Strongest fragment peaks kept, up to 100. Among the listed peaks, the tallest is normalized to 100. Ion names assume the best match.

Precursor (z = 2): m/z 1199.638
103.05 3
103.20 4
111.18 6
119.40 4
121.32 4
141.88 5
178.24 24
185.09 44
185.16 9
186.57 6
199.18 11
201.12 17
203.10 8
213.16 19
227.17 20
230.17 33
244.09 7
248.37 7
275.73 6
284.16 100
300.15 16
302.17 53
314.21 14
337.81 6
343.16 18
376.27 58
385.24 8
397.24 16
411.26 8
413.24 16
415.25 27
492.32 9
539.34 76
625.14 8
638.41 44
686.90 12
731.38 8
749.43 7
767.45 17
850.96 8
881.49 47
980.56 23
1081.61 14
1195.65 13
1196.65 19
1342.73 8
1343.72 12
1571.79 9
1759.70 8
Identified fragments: b2-H2O 185.09, internal VL-CO 185.16, internal LL-CO 199.18, internal TV 201.12, b2 203.10, internal VL 213.16, internal LL 227.17, tag ion 230.17, internal NE 244.09, b3-H2O 284.16, internal LAD 300.15, b3 302.17, internal TVL 314.21, internal DIN 343.16, y1 376.27, b4-H2O 397.24, internal LLAD 413.24, b4 415.25, y2 539.34, y3 638.41, y4-H2O 749.43, y4 767.45, y5 881.49, y6 980.56, y7 1081.61, y8 1195.65, y8 isotope 1196.65, y9 1342.73, y11 1571.79
Peptide: TTVLLADINDFNTVNEVYK(tmt) (99%)
Modifications: a TMT 6/10/11-plex tag on K19
Explained intensity: 83%
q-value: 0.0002
Protein's organism: Felis catus
Measured neutral mass: 2397.261 Da
Order not shown by the fragments: L5-I8, N9-D10

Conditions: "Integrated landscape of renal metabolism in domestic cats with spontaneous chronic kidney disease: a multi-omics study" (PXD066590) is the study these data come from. Sample species: Felis catus. Experimental condition: material: kidney cortex. The peptides come from proteins digested with trypsin. Source instrument: Orbitrap Fusion Lumos.